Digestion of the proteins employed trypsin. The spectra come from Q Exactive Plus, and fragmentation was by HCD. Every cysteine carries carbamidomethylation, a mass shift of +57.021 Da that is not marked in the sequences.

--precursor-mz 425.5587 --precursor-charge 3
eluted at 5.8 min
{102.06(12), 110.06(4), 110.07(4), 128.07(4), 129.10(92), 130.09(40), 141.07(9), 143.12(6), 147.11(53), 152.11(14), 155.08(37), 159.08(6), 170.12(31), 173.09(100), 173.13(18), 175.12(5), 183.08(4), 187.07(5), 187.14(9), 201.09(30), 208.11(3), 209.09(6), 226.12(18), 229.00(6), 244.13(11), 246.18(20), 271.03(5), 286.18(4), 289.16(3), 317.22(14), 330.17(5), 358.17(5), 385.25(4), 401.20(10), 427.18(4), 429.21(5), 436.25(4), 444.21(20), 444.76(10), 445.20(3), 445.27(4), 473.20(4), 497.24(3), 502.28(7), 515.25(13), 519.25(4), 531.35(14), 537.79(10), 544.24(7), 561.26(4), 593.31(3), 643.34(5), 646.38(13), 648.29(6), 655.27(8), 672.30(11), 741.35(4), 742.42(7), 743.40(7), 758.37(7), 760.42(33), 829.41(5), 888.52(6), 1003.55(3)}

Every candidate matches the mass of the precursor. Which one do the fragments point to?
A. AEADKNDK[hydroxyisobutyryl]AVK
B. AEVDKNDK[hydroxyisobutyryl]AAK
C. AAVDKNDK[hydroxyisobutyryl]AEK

A. Matching the b and y ions to the spectrum gives 13 for A, 3 for B and 1 for C.

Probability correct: 90%
Ion assignments:
147.11	y1
246.18	y2
317.22	y3
531.35	y4
646.38	y5
760.42	y6
888.52	y7
444.76	y7^2
1003.55	y8
502.28	y8^2
537.79	y9^2
201.09	b2
515.25	b5
129.10	y1-H2O
130.09	y1-NH3
742.42	y6-H2O
436.25	y7-NH3^2
593.31	y10-H2O^2
183.08	b2-H2O
497.24	b5-H2O
173.09	a2
244.13	a3
159.08	internal-AD-CO
187.07	internal-AD
286.18	internal-K[hydroxyisobutyryl]A
330.17	internal-DK[hydroxyisobutyryl]
358.17	internal-DKN
385.25	internal-K[hydroxyisobutyryl]AV
401.20	internal-DK[hydroxyisobutyryl]A
444.21	internal-NDK[hydroxyisobutyryl]
473.20	internal-DKND
102.06	immonium E